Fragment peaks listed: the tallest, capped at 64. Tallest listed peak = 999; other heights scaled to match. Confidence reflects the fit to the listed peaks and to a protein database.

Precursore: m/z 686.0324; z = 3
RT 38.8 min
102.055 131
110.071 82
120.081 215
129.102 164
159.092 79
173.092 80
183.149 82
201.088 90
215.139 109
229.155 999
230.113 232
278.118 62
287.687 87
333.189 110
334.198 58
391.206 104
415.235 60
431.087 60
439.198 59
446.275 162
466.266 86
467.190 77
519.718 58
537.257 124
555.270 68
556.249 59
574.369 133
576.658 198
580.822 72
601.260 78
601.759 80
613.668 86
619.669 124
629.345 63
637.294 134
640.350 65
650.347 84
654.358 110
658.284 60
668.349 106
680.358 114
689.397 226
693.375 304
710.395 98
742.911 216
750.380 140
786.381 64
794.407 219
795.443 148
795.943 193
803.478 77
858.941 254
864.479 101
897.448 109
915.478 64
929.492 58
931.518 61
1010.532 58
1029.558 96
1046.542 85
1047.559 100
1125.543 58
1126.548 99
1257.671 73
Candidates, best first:
  AEEHGIIFLDEIDKIASR: 99%
Formula: C91H146N24O30 | Bond coverage: 11 of 17 | Order not fixed by the main ion series: A1-E2, E3-H4, G5-I6, E11-I12, A16-R18
Fragment ions:
y6: 689.397
F immonium: 120.081
y14^2 13C: 795.943
y4: 446.275
y14^2: 795.443
b7: 750.380
b6: 637.294
y5: 574.369
E immonium: 102.055
prec-17^3: 680.358
y3: 333.189
b8: 897.448
y12^2: 710.395
b2: 201.088
y5^2: 287.687
y8^2: 466.266
y9: 1046.542
H immonium: 110.071
a2: 173.092
b4: 467.190
y8: 931.518
b10: 1125.543
b9: 1010.532

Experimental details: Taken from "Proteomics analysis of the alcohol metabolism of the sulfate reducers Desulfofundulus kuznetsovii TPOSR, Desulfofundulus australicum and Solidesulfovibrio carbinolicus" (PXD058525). Proteins were proteolysed with trypsin. Recorded with HCD fragmentation (instrument: Orbitrap Exploris 480).